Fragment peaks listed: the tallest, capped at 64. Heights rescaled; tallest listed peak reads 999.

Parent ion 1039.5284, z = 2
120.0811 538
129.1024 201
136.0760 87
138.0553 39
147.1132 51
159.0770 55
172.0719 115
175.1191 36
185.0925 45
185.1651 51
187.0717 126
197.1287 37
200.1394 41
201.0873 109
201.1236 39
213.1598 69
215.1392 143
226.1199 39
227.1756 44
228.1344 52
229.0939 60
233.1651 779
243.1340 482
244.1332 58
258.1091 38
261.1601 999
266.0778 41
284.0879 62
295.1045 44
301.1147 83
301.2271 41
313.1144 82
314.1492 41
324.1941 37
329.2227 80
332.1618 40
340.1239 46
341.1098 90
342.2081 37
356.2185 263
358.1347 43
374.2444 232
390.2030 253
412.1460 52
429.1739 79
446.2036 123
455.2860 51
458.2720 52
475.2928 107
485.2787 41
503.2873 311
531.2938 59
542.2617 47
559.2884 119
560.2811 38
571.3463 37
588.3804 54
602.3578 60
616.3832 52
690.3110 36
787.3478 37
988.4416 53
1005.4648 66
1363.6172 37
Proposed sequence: LFLELVDDKPSFNLGNGEA
Certainty: 0.90
PTMs: none | Formula: C94H144N22O31 | Calculated mass: 2077.0368 Da | Precursor mass error: +2.6 ppm | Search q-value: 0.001 | Residues the ladder does not order: L1-F2, L5-V6, D7-K9, P10-A19
Peaks accounted for:
120.0811 538 imm(F)
129.1024 201 none
136.0760 87 none
138.0553 39 none
147.1132 51 none
159.0770 55 internal GE-CO
172.0719 115 internal GN
175.1191 36 none
185.0925 45 internal PS
185.1651 51 internal LV-CO
187.0717 126 internal GE
197.1287 37 none
200.1394 41 internal NL-CO
201.0873 109 y2-H2O+
201.1236 39 none
213.1598 69 internal LV
215.1392 143 internal LE-CO
226.1199 39 none
227.1756 44 none
228.1344 52 internal NL
229.0939 60 internal GNG
233.1651 779 a2+
243.1340 482 internal LE
244.1332 58 none
258.1091 38 y3-H2O+
261.1601 999 b2+
266.0778 41 none
284.0879 62 none
295.1045 44 none
301.1147 83 internal NGE
301.2271 41 none
313.1144 82 none
314.1492 41 internal PSF-H2O
324.1941 37 none
329.2227 80 none
332.1618 40 internal PSF
340.1239 46 none
341.1098 90 none
342.2081 37 none
356.2185 263 internal LEL
358.1347 43 internal GNGE
374.2444 232 b3+
390.2030 253 internal FLE
412.1460 52 none
429.1739 79 y5-H2O+
446.2036 123 internal PSFN
455.2860 51 internal LELV
458.2720 52 none
475.2928 107 a4+
485.2787 41 b4-H2O+
503.2873 311 b4+
531.2938 59 none
542.2617 47 y6-H2O+
559.2884 119 internal PSFNL
560.2811 38 none
571.3463 37 none
588.3804 54 none
602.3578 60 none
616.3832 52 none
690.3110 36 none
787.3478 37 none
988.4416 53 y10-NH3+
1005.4648 66 y10+
1363.6172 37 y13+

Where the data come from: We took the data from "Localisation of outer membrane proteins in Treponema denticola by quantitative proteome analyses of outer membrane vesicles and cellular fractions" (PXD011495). The sample was sourced from Treponema denticola ATCC 35405. Recorded for this sample: strain: ATCC 35405. Protease: trypsin. Tandem mass spectra were obtained on Q Exactive by means of HCD fragmentation.